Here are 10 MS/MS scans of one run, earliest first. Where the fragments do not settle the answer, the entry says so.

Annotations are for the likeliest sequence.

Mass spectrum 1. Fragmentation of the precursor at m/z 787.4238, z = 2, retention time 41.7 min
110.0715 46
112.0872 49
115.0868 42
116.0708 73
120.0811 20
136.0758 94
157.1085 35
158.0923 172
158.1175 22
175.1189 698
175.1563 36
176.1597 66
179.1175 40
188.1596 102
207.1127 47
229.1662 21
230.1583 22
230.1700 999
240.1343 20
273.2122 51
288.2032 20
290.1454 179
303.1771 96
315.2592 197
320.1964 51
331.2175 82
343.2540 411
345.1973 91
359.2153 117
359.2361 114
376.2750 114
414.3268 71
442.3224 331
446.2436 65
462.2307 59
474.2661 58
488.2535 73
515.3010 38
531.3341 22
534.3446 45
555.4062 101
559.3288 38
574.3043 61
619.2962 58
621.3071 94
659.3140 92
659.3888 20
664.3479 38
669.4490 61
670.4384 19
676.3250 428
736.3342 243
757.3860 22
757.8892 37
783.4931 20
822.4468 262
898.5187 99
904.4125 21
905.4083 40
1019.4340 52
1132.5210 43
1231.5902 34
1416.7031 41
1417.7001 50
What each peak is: y1 +R 175.1189, y2 +D 290.1454, y6 676.3250, y10 1019.4340, y11 +I 1132.5210, y12 +V 1231.5902, b1 +[TMT6plex]-L 343.2540, b2 +V 442.3224, b3 +I 555.4062, b4 +N 669.4490, b6 +GG 783.4931, b7 +N[Deamidated] 898.5187, y1-H2O 157.1085, y1-NH3 158.0923, a1 315.2592, a2 414.3268, Imm-R-NH3 112.0872, whole tag 230.1700
Suggested sequence: [TMT6plex]-LVINGGN[Deamidated]GTVEDR
Posterior probability: 0.99

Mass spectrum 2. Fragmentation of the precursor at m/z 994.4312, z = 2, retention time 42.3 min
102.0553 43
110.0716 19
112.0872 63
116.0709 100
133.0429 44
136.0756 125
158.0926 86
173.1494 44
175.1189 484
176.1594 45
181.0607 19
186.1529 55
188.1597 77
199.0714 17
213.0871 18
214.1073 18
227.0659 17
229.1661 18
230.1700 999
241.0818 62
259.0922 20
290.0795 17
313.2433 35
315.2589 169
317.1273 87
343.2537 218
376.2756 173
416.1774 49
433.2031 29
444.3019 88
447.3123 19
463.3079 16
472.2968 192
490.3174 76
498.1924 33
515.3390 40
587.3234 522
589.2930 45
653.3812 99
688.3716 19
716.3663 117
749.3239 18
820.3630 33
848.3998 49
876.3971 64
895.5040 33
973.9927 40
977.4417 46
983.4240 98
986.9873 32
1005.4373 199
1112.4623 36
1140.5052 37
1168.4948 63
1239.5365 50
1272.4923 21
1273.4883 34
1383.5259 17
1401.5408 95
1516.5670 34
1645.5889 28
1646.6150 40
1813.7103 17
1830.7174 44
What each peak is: y1 +R 175.1189, y3 +E[Methyl]D 433.2031, y5 +GV 589.2930, y6 +C[Carbamidomethyl] 749.3239, y7 +A 820.3630, y8 +Y 983.4240, y9 +E 1112.4623, y10 +C[Carbamidomethyl] 1272.4923, y11 +E 1401.5408, y12 +D 1516.5670, b1 +[TMT6plex]-L 343.2537, b2 +E 472.2968, b3 +D 587.3234, b4 +E 716.3663, b5 +C[Carbamidomethyl] 876.3971, b6 +E 1005.4373, b7 +Y 1168.4948, b8 +A 1239.5365, y1-NH3 158.0926, y3-NH3 416.1774, y11-H2O 1383.5259, a1 315.2589, a2 444.3019, a4 688.3716, a5 848.3998, a6 977.4417, a7 1140.5052, internal-E[Methyl]D-H2O 241.0818, internal-E[Methyl]D 259.0922, internal-EC[Carbamidomethyl] 290.0795, internal-C[Carbamidomethyl]GV 317.1273, Imm-E 102.0553, Imm-R-NH3 112.0872, Imm-C(cam) 133.0429, Imm-Y 136.0756, whole tag 230.1700
Suggested sequence: [TMT6plex]-LEDEC[Carbamidomethyl]EYAC[Carbamidomethyl]GVE[Methyl]DR
Posterior probability: 0.75
Runners-up: [TMT6plex]-LEDEC[Carbamidomethyl]EYAC[Carbamidomethyl]GVED[Methyl]R 0.15

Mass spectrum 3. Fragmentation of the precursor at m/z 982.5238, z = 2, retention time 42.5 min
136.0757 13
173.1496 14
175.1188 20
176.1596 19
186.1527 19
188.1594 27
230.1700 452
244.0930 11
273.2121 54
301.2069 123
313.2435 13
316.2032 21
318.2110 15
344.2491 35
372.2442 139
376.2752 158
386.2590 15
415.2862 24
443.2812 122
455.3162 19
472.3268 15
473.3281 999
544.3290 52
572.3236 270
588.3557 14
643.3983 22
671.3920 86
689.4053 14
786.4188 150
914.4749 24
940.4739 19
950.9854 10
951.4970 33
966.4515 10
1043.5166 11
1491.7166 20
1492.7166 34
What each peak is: y1 +K[TMT6plex] 376.2752, y2 +P 473.3281, y3 +D 588.3557, b1 +[TMT6plex]-A 301.2069, b2 +A 372.2442, b3 +A 443.2812, b4 +E 572.3236, b5 +V 671.3920, b6 +N[Deamidated] 786.4188, b7 +Q 914.4749, b8 +E 1043.5166, b12 1491.7166, y2-H2O 455.3162, a1 273.2121, a2 344.2491, a3 415.2862, a4 544.3290, a5 643.3983, internal-N[Deamidated]Q 244.0930, Imm-Y 136.0757, whole tag 230.1700, b12 13C 1492.7166
Suggested sequence: [TMT6plex]-AAAEVN[Deamidated]QEYGLDPK[TMT6plex]
Posterior probability: 0.98

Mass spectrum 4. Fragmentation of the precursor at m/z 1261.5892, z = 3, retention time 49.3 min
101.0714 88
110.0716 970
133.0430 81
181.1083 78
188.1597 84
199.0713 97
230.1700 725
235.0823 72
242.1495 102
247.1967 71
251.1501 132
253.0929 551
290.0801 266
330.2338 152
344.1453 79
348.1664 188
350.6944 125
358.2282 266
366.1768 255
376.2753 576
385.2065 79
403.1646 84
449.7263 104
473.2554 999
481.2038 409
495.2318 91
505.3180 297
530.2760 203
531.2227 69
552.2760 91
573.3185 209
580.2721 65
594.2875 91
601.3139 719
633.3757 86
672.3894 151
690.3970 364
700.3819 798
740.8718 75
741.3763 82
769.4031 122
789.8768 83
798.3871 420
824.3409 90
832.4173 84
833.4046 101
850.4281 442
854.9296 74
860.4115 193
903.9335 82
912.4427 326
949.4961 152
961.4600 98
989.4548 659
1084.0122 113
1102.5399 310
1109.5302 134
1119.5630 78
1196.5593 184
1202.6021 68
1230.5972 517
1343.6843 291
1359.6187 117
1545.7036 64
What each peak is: y1 +K[TMT6plex] 376.2753, y2 +E 505.3180, y3 +Q 633.3757, y4 +G 690.3970, y5 +C[Carbamidomethyl] 850.4281, y6 +V 949.4961, y7 +C[Carbamidomethyl] 1109.5302, y8 +S 1196.5593, y9 +Y 1359.6187, b1 +[TMT6plex]-Q 358.2282, b2 +D 473.2554, b3 +G 530.2760, b4 +A 601.3139, b5 +V 700.3819, b6 +C[Carbamidomethyl] 860.4115, b7 +E 989.4548, b8 +L 1102.5399, b9 +Q 1230.5972, b10 +I 1343.6843, b11²⁺ +H 740.8718, b12²⁺ +D 798.3871, b13²⁺ +L 854.9296, b14²⁺ +D 912.4427, b17²⁺ +VED 1084.0122, y4-H2O 672.3894, y5-H2O 832.4173, y5-NH3 833.4046, b12-NH3²⁺ 789.8768, b14-NH3²⁺ 903.9335, a1 330.2338, a4 573.3185, a7 961.4600, a9 1202.6021, internal-LQ 242.1495, internal-IH 251.1501, internal-HD 253.0929, internal-C[Carbamidomethyl]E 290.0801, internal-DLD 344.1453, internal-IHD 366.1768, internal-C[Carbamidomethyl]EL 403.1646, internal-HDLD 481.2038, internal-C[Carbamidomethyl]ELQ 531.2227, Imm-Q 101.0714, Imm-H 110.0716, Imm-C(cam) 133.0430, whole tag 230.1700, b11²⁺ 13C 741.3763
Suggested sequence: [TMT6plex]-QDGAVC[Carbamidomethyl]ELQIHDLDVEDAGQYSC[Carbamidomethyl]VC[Carbamidomethyl]GQEK[TMT6plex] as its M+1 isotope
Posterior probability: 0.98

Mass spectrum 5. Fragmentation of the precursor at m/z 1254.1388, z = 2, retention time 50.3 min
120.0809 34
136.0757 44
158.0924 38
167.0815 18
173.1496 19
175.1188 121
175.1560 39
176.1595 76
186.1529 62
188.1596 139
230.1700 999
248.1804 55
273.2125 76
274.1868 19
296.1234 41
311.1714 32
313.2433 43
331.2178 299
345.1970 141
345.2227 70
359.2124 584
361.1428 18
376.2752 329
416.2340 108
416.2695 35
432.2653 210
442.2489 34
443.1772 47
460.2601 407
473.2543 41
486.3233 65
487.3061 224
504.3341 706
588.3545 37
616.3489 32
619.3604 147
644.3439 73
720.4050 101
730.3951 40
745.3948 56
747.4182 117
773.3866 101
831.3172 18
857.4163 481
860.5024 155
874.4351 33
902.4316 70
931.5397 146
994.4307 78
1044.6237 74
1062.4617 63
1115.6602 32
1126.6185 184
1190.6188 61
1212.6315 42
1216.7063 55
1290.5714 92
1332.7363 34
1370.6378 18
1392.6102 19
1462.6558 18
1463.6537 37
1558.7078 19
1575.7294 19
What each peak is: y1 +K[TMT6plex] 376.2752, y2 +Q 504.3341, y3 +D 619.3604, y4 +Q 747.4182, y5 +L 860.5024, y6 +A 931.5397, y7 +L 1044.6237, y8 +A 1115.6602, y9 +T 1216.7063, b1 +[TMT6plex]-E 359.2124, b2 +T 460.2601, b4 +PS 644.3439, b5 +E 773.3866, b6 +E 902.4316, b7 +C[Carbamidomethyl] 1062.4617, b9 +LD 1290.5714, b11 +TA 1462.6558, b12 +L 1575.7294, y2-H2O 486.3233, y2-NH3 487.3061, y4-NH3 730.3951, b2-H2O 442.2489, a1 331.2178, a2 432.2653, a4 616.3489, a5 745.3948, a6 874.4351, internal-PSEE 443.1772, whole tag 230.1700, b11 13C 1463.6537
Suggested sequence: [TMT6plex]-ETPSEEC[Carbamidomethyl]LDTALALQDQK[TMT6plex] as its M+1 isotope
Posterior probability: 0.99

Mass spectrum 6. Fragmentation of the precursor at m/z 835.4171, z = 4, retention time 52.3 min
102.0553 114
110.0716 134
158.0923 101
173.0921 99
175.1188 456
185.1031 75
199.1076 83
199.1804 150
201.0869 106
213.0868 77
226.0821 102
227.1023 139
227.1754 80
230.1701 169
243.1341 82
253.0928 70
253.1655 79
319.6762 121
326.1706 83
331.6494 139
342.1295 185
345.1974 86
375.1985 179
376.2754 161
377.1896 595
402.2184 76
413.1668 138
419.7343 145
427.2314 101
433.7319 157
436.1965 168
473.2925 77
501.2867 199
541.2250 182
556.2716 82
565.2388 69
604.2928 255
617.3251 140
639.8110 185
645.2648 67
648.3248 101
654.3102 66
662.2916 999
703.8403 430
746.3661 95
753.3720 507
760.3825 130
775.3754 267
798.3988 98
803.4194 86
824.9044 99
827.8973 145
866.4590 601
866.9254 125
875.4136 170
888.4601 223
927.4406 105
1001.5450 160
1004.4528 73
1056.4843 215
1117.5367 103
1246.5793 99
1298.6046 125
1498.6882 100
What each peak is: y1 +R 175.1188, y3 +C[Carbamidomethyl]T 436.1965, y4 +E 565.2388, y5 +P 662.2916, y5²⁺ 331.6494, y6 +I 775.3754, y7 +I 888.4601, y8 +I 1001.5450, b1 +[TMT6plex]-D 345.1974, b2 +G 402.2184, b3 +V 501.2867, b4²⁺ +H 319.6762, b5 +D 753.3720, b5²⁺ 377.1896, b6 +I 866.4590, b6²⁺ 433.7319, b9²⁺ +PED 604.2928, b10²⁺ +A 639.8110, b11²⁺ +Q 703.8403, b12²⁺ +L 760.3825, b13²⁺ +E 824.9044, y1-NH3 158.0923, y5-NH3 645.2648, a3 473.2925, internal-TA 173.0921, internal-PE-CO 199.1076, internal-II-CO 199.1804, internal-AE 201.0869, internal-PE 227.1023, internal-II 227.1754, internal-LE 243.1341, internal-HD 253.0928, internal-DIP 326.1706, internal-PED 342.1295, internal-PEDA 413.1668, internal-PEDAQ 541.2250, internal-PEDAQL 654.3102, Imm-E 102.0553, Imm-H 110.0716, whole tag 230.1701
Suggested sequence: [TMT6plex]-DGVHDIPEDAQLETAENSSVIIIPEC[Carbamidomethyl]TR as its M+1 isotope
Posterior probability: 0.98

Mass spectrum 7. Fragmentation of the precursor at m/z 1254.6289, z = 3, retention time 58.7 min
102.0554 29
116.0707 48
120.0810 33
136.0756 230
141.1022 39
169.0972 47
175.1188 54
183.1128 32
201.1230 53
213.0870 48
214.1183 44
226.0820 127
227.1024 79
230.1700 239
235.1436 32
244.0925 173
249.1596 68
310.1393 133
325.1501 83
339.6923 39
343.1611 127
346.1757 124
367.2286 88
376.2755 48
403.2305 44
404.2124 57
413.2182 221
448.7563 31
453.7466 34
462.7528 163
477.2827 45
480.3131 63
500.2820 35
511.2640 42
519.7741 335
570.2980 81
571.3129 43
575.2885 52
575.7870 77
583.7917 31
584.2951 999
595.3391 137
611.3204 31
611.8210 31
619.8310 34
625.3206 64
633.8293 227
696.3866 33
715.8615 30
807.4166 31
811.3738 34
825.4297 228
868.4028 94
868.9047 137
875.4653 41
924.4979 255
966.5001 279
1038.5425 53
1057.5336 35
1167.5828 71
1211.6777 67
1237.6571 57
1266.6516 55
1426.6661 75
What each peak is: y1 +P 116.0707, y4 +RVE 500.2820, y12 1426.6661, y15²⁺ +PPD 868.4028, b1 +[TMT6plex]-H 367.2286, b2 +L 480.3131, b3 +D 595.3391, b4 +T 696.3866, b5 +E 825.4297, b5²⁺ 413.2182, b6 +V 924.4979, b6²⁺ 462.7528, b7 +N 1038.5425, b7²⁺ 519.7741, b8 +E 1167.5828, b8²⁺ 584.2951, b9 +V 1266.6516, b9²⁺ 633.8293, y2-H2O 227.1024, b4-H2O²⁺ 339.6923, b5-H2O 807.4166, b5-H2O²⁺ 404.2124, b6-H2O²⁺ 453.7466, b7-NH3²⁺ 511.2640, b8-H2O²⁺ 575.2885, b8-NH3²⁺ 575.7870, b9-NH3²⁺ 625.3206, internal-PA-CO 141.1022, internal-PA 169.0972, internal-IS-H2O 183.1128, internal-IS 201.1230, internal-PD 213.0870, internal-VN 214.1183, internal-NE-H2O 226.0820, internal-NE 244.0925, internal-PPD 310.1393, internal-EVN-H2O 325.1501, internal-EVN 343.1611, Imm-E 102.0554, Imm-Y 136.0756, whole tag 230.1700, y15²⁺ 13C 868.9047
Suggested sequence: [TMT6plex]-HLDTEVNEVYISLLPAPPDPEEEEEIARVEP as its M+3 isotope
Posterior probability: 0.90

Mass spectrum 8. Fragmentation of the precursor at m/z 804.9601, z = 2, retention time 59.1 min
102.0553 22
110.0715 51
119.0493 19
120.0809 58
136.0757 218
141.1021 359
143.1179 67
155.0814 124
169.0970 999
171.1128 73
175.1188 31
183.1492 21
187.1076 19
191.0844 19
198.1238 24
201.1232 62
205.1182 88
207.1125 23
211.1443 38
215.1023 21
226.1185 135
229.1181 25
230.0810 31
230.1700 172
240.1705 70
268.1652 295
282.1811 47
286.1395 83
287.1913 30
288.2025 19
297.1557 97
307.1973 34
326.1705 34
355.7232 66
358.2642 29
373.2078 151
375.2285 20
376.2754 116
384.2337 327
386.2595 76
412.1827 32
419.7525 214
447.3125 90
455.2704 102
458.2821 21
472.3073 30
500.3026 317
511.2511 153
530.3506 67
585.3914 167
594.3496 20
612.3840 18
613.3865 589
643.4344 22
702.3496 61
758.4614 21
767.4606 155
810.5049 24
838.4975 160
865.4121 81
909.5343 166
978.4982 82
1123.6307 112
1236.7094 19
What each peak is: y2 +VS 205.1182, y4 +PA 373.2078, b1 +[TMT6plex]-G 287.1913, b2 +V 386.2595, b3 +N 500.3026, b4 +L 613.3865, b6 +PG 767.4606, b7 +A 838.4975, b8 +A 909.5343, b10 +VD 1123.6307, b11 +L 1236.7094, y2-H2O 187.1076, a2 358.2642, a3 472.3073, a4 585.3914, a7 810.5049, internal-PGA 226.1185, internal-LPG 268.1652, internal-LPA 282.1811, internal-AVD 286.1395, internal-PGAA 297.1557, internal-DLP 326.1705, internal-PGAAVD 511.2511, whole tag 230.1700
Suggested sequence: [TMT6plex]-GVNLPGAAVDLPAVS
Posterior probability: 0.99

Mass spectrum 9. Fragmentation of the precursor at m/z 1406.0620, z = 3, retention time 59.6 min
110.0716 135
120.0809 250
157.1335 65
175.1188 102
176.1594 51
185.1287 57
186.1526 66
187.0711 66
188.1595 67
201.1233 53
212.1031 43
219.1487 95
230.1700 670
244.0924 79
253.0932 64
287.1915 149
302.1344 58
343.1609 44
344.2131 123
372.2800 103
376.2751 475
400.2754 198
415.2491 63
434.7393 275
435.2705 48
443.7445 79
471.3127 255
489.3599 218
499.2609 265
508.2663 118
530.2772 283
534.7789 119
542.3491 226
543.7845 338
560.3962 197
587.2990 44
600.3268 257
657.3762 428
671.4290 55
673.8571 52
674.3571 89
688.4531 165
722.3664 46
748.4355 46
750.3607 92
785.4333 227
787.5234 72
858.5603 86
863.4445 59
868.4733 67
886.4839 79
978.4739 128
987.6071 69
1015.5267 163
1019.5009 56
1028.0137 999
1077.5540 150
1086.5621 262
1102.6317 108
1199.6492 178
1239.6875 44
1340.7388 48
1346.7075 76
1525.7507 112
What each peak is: y1 +K[TMT6plex] 376.2751, y2 +L 489.3599, y3 +A 560.3962, y4 +Q 688.4531, y5 +V 787.5234, y6 +A 858.5603, y7 +E 987.6071, y8 +D 1102.6317, y9 +H 1239.6875, y10 +T 1340.7388, b1 +[TMT6plex]-G 287.1915, b2 +L 400.2754, b3 +A 471.3127, b4 +A 542.3491, b5 +D 657.3762, b6 +Q 785.4333, b7 +T 886.4839, b8 +E 1015.5267, b9 +A 1086.5621, b10 +L 1199.6492, b11 +F 1346.7075, y4-NH3 671.4290, b7-H2O 868.4733, a2 372.2800, internal-LA-CO 157.1335, internal-LA 185.1287, internal-AD 187.0711, internal-LS 201.1233, internal-DQ 244.0924, internal-HD 253.0932, internal-TEA 302.1344, internal-VGDA 343.1609, Imm-H 110.0716, Imm-F 120.0809, whole tag 230.1700
Suggested sequence: [TMT6plex]-GLAADQTEALFVGDAILSVN[Deamidated]GEDLSSATHDEAVQALK[TMT6plex] as its M+1 isotope
Posterior probability: 0.85

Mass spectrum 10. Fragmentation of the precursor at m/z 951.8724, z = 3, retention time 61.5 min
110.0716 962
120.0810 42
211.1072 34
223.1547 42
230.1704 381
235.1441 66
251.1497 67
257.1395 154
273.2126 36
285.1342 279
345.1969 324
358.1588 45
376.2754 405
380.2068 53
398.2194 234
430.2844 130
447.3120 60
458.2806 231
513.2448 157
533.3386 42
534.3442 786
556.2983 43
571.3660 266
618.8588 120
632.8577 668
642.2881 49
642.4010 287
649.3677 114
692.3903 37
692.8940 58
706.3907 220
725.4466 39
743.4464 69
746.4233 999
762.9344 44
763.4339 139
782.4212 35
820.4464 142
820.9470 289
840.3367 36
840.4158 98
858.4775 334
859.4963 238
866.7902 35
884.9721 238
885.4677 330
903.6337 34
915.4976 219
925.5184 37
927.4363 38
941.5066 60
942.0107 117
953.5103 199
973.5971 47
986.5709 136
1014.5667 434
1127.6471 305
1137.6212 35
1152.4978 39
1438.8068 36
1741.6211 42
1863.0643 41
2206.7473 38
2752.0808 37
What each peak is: y1 +K[TMT6plex] 376.2754, y2 +A 447.3120, y3 +S 534.3442, y4 +D 649.3677, y5 +P 746.4233, b1 +[TMT6plex]-D 345.1969, b2 +I 458.2806, b3 +L 571.3660, b4 +A 642.4010, b5 +T 743.4464, b6 +N[Deamidated] 858.4775, b7 +G 915.4976, b8 +V 1014.5667, b9 +I 1127.6471, b10²⁺ +H 632.8577, b11²⁺ +F 706.3907, b12²⁺ +I 762.9344, b13²⁺ +D 820.4464, b14²⁺ +E 884.9721, b15²⁺ +L 941.5066, a2 430.2844, a8 986.5709, internal-IH-CO 223.1547, internal-IH 251.1497, internal-HF-CO 257.1395, internal-HF 285.1342, internal-IDE 358.1588, internal-IHF 398.2194, internal-HFID 513.2448, Imm-H 110.0716, Imm-F 120.0810, whole tag 230.1704, b14²⁺ 13C 885.4677, b15²⁺ 13C 942.0107
Suggested sequence: [TMT6plex]-DILATN[Deamidated]GVIHFIDELLIPDSAK[TMT6plex]
Posterior probability: 0.99

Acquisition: The origin of the sample is Mus musculus. Proteome profiling of tibialis anterior muscle from wild-type C57BL/6 mice and two dystrophin-deficient Duchenne muscular dystrophy models (mdx and mdx52) at three ages, with three mice per group. Each age was analysed as one TMT10 set containing all three genotypes, then fractionated by peptide isoelectric focusing. Conditions of this sample: strain: C57BL/6 background; material: tibialis anterior muscle; health: mixed: healthy and Duchenne muscular dystrophy models; time: 16 weeks of age; multiplexed genotypes: wild type, mdx, mdx52 (3 mice each); fraction: IEF fraction 07. The proteins were cleaved with trypsin. Note that the data were acquired on Q Exactive with HCD fragmentation.